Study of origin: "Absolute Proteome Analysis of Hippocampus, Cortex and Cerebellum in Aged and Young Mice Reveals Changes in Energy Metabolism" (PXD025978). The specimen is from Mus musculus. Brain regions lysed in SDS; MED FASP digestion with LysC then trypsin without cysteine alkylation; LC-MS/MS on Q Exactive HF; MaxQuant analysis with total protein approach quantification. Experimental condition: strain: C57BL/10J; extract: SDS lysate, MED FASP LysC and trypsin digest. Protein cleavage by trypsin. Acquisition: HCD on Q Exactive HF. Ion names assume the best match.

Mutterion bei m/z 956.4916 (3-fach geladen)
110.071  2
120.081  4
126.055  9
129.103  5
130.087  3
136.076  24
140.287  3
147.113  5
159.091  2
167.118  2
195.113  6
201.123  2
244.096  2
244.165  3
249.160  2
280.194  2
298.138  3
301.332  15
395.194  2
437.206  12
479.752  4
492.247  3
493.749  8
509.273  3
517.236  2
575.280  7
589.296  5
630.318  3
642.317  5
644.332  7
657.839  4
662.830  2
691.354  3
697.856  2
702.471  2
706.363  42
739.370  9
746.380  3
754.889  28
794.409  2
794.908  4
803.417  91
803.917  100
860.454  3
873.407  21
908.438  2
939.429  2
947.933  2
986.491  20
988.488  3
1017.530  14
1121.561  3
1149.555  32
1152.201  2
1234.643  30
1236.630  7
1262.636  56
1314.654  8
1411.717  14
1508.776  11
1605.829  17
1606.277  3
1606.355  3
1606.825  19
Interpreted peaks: {"147.113": "y_1 +K", "644.332": "y_5", "1017.530": "y_8 +PYI", "509.273": "y_8^2+", "1314.654": "y_11 +PAE", "657.839": "y_11^2+", "1411.717": "y_12 +P", "706.363": "y_12^2+", "1508.776": "y_13 +P", "754.889": "y_13^2+", "1605.829": "y_14 +P", "803.417": "y_14^2+", "517.236": "b_5", "630.318": "b_6 +L", "873.407": "b_8 +QD", "437.206": "b_8^2+", "986.491": "b_9 +L", "493.749": "b_9^2+", "1149.555": "b_10 +Y", "575.280": "b_10^2+", "1262.636": "b_11 +I", "129.103": "y_1-18", "130.087": "y_1-17", "697.856": "y_12-17^2+", "746.380": "y_13-17^2+", "794.409": "y_14-18^2+", "794.908": "y_14-17^2+", "1121.561": "a_10", "1234.643": "a_11", "167.118": "PP-28 internal", "195.113": "PP internal", "298.138": "PAE internal", "395.194": "PPAE internal", "492.247": "PPPAE internal", "589.296": "PPPPAE internal", "136.076": "imm(Y)", "803.917": "y_14^2+ isotope", "1606.825": "y_14 isotope"}
Candidate: RDSSALQDLYIPPPPAEPYIPRDEK, probability 0.99
Chemical formula: C129H199N33O41 | Mass error: +1.0 ppm | Explained intensity: 87% | Cleavages seen: 12 of 24 | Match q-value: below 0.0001 | Source protein: Connector enhancer of kinase suppressor of ras 2 (Cnksr2, Q80YA9) | Taxon: Mus musculus | Stretches of unproven order: R1-A5, Q7-D8, P15-E17, P18-I20, P21-E24